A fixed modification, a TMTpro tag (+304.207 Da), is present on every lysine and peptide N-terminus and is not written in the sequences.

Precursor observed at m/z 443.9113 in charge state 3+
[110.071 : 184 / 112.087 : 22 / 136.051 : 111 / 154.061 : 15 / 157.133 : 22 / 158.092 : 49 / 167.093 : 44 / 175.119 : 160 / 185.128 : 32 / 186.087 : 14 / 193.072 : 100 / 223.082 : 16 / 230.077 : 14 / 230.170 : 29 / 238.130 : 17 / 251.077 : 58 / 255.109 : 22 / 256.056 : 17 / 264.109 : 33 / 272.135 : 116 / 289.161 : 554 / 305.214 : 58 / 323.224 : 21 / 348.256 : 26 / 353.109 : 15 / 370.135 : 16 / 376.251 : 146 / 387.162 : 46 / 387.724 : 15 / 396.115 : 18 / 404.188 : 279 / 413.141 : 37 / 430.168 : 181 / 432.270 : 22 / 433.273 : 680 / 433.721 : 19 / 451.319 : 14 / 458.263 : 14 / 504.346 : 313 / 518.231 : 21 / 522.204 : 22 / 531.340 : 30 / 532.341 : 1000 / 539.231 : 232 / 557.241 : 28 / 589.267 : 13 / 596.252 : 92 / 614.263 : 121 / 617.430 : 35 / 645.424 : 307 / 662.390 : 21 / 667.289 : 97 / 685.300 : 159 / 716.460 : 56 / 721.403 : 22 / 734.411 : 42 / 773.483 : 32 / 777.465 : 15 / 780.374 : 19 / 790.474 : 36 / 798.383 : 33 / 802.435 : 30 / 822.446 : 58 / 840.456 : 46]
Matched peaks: b3 at 532.341, b2 at 433.273, y2 at 289.161, a3 at 504.346, b4 at 645.424, y3 at 404.188, y4-H2O at 539.231, H immonium at 110.071, y1 at 175.119, y6 at 685.300, b1 at 376.251, y5 at 614.263, y2-NH3 at 272.135, y6-H2O at 667.289, y5-H2O at 596.252, intact tag at 305.214, b5 at 716.460, y1-NH3 at 158.092, y3-NH3 at 387.162, a4 at 617.430, y7 at 798.383, b6 at 773.483, int(LA) at 185.128, y4 at 557.241, a1 at 348.256, R-NH3 immonium at 112.087, int(LA-CO) at 157.133, y7-H2O at 780.374, int(DN) at 230.077
Interpretation: AGVLAGH(ox)DNR
Estimated probability: 90%
Could also be: nothing close
Precursor error: -0.1 ppm
Backbone bonds with an ion: 9 of 9
Measured neutral mass: 1328.712 Da
Residues the ladder does not order: none

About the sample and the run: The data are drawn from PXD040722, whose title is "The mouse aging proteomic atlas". The sample originates from Mus musculus. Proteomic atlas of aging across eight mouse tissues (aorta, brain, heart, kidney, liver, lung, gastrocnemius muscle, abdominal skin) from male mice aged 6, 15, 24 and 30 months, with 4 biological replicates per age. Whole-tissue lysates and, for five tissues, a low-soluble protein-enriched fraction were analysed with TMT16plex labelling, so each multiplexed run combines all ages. The sample was digested using trypsin. The data come from Orbitrap Fusion Lumos.